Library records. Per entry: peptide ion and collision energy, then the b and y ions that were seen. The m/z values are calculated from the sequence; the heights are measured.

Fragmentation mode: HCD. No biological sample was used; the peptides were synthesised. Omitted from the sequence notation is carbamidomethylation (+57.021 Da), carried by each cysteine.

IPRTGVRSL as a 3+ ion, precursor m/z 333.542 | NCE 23
394.7405 2 (y7^2)
434.2616 1 (b8^2)
443.2669 100 (y8^2)

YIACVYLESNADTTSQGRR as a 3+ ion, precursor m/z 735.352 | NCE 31
175.1190 7 (y1)
277.1547 25 (b2)
348.1918 8 (b3)
403.2174 6 (y7^2)
460.7309 1 (y8^2)
508.2224 2 (b4)
553.2709 2 (y10^2)
596.7869 11 (y11^2)
607.2908 2 (b5)
661.3082 17 (y12^2)
717.8502 22 (y13^2)
799.3819 58 (y14^2)
805.4275 11 (y7)
848.9161 35 (y15^2)
928.9314 34 (y16^2)
964.4500 100 (y17^2)
1015.4678 2 (b18^2)
1020.9920 5 (y18^2)

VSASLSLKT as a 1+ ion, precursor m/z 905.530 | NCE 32
187.1077 18 (b2)
248.1605 100 (y2)
258.1448 19 (b3)
345.1768 59 (b4)
361.2445 24 (y3)
448.2766 71 (y4)
458.2609 22 (b5)
545.2930 37 (b6)
561.3607 18 (y5)
648.3926 26 (y6)
658.3770 13 (b7)
719.4298 19 (y7)
786.4720 10 (b8)
806.4618 14 (y8)

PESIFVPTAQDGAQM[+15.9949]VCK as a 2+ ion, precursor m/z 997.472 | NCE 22
227.1026 4 (b2)
307.1435 2 (y2)
314.1347 6 (b3)
427.2187 8 (b4)
553.2473 1 (y4)
574.2871 18 (b5)
661.2974 3 (y12^2)
673.3555 53 (b6)
681.3058 1 (y5)
710.8316 2 (y13^2)
770.4083 1 (b7)
809.3644 5 (y7)
884.4238 3 (y16^2)
924.3914 3 (y8)
942.4931 2 (b9)
1052.4500 3 (y9)
1123.4871 3 (y10)
1185.5786 3 (b11)
1224.5348 2 (y11)
1321.5875 100 (y12)
1420.6559 11 (y13)
1567.7244 8 (y14)
1687.7996 2 (b16)

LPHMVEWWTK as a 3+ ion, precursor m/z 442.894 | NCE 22
147.1128 3 (y1)
240.1254 2 (b4^2)
248.1605 6 (y2)
289.6596 3 (b5^2)
310.6632 4 (y4^2)
348.2030 5 (b3)
354.1809 7 (b6^2)
424.7187 1 (y6^2)
434.2398 14 (y3)
447.2206 2 (b7^2)
479.2435 6 (b4)
558.7684 10 (y8^2)
578.3119 5 (b5)
607.2948 100 (y9^2)
620.3191 18 (y4)
707.3545 7 (b6)
749.3617 13 (y5)
848.4301 4 (y6)
893.4338 2 (b7)
979.4706 6 (y7)

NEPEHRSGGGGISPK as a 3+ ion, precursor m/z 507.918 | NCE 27
244.0928 12 (b2)
244.1656 4 (y2)
458.2540 2 (y10^2)
526.7834 8 (y11^2)
591.3047 3 (y12^2)
639.8311 100 (y13^2)
704.3524 1 (y14^2)